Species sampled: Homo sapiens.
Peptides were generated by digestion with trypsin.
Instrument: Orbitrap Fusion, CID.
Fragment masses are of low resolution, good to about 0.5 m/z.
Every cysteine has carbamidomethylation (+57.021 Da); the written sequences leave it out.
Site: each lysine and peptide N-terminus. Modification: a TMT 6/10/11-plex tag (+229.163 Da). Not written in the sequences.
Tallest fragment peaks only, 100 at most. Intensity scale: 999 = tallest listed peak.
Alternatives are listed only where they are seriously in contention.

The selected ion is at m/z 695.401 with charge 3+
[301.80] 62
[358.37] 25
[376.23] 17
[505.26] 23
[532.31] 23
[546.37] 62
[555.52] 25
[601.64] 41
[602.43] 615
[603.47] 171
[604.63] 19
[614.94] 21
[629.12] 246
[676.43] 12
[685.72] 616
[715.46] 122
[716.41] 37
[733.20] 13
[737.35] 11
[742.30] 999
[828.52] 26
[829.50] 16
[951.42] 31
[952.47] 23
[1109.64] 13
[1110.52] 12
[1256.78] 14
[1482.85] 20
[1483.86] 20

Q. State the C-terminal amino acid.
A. That is lysine (K).

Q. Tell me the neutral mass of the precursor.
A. 2083.181 Da, calculated as (m/z − 1.00728) × 3.

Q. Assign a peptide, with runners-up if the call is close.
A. AYLCTITGFILPEK (confidence 99%)

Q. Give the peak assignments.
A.
ion	m/z
y1	376.23
y2	505.26
y3	602.43
y3^2	301.80
y4	715.46
y5	828.52
b4	737.35
b6	951.42
b8	1109.64
b8^2	555.52
b9	1256.78
b9^2	629.12
b10^2	685.72
b11	1482.85
b11^2	742.30
y9-18^2	614.94
b8-18^2	546.37
y3 isotope	603.47
y4 isotope	716.41
y5 isotope	829.50
b6 isotope	952.47
b11 isotope	1483.86

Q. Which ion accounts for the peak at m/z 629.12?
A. The ion at m/z 629.12 is b9^2, corresponding to the first 9 residues (AYLCTITGF), charge 2+.

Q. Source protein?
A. Ribonuclease P protein subunit p40 (RPP40, O75818), residues 276 to 289.

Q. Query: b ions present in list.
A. b4, b6, b8, b9, b10 and b11.

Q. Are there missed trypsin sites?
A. No missed cleavages.